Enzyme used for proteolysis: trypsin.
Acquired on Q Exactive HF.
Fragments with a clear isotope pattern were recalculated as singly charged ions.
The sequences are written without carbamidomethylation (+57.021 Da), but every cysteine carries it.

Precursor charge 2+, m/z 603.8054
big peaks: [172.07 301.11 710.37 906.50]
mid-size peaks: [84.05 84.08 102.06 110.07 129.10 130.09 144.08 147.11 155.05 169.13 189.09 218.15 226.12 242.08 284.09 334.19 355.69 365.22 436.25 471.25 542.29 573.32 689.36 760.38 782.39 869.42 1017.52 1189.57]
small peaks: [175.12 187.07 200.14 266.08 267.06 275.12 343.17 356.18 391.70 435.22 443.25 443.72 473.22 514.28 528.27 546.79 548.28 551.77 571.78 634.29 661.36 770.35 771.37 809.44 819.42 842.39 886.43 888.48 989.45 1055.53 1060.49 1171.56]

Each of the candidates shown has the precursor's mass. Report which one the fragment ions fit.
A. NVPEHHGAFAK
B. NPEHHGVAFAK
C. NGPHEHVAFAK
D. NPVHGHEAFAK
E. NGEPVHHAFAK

E.

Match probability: 99%
Interpreted peaks: 906.50 = y8 | 172.07 = b2 | 301.11 = b3 | 710.37 = y6 | 573.32 = y5 | 129.10 = y1-H2O | 147.11 = y1 | 284.09 = b3-NH3 | 218.15 = y2 | 102.06 = E immonium | 542.29 = int(PVHHA) | 689.36 = int(PVHHAF) | 436.25 = y4 | 84.08 = K-NH3 immonium | 1017.52 = y9-H2O | 144.08 = a2 | 130.09 = y1-NH3 | 355.69 = y6²⁺ | 110.07 = H immonium | 365.22 = y3 | 84.05 = E-H2O immonium | 155.05 = b2-NH3 | 334.19 = int(PVH) | 471.25 = int(PVHH) | 275.12 = int(HH) | 809.44 = y7 | 842.39 = b8 | 187.07 = int(GE) | 546.79 = y10²⁺ | 200.14 = y2-H2O | 1060.49 = b10 | 634.29 = b6 | 989.45 = b9